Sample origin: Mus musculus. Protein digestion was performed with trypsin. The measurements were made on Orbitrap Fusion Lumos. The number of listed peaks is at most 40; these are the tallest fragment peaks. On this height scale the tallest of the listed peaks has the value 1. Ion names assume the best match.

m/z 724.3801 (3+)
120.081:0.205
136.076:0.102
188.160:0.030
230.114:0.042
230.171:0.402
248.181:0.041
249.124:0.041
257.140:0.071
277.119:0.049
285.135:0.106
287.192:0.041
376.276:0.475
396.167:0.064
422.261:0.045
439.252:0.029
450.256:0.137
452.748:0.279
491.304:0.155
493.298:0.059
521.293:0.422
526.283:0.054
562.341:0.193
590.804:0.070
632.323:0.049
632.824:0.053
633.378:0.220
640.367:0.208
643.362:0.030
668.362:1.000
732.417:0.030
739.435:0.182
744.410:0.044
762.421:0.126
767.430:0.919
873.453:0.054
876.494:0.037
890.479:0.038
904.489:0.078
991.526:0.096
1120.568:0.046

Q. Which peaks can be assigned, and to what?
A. {"120.081": "imm F", "136.076": "imm Y", "230.114": "int TQ", "230.171": "tag ion", "249.124": "int FE-CO", "257.140": "int HF-CO", "277.119": "int FE", "285.135": "int HF", "287.192": "b1", "376.276": "y1", "422.261": "a2", "450.256": "b2", "452.748": "b6++", "491.304": "y2", "493.298": "a3", "521.293": "b3", "526.283": "b7++", "562.341": "y3", "590.804": "b8++", "632.323": "b9-H2O++", "632.824": "b9-H2O++ iso1", "633.378": "y4", "640.367": "a4", "668.362": "b4", "739.435": "a5", "744.410": "y5-H2O", "762.421": "y5", "767.430": "b5", "873.453": "y6-NH3", "876.494": "a6", "890.479": "y6", "904.489": "b6", "991.526": "y7", "1120.568": "y8"}

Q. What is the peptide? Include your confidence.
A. [+229.1629]-GYAFVHFETQEAADK[+229.1629]
Reliability: 99%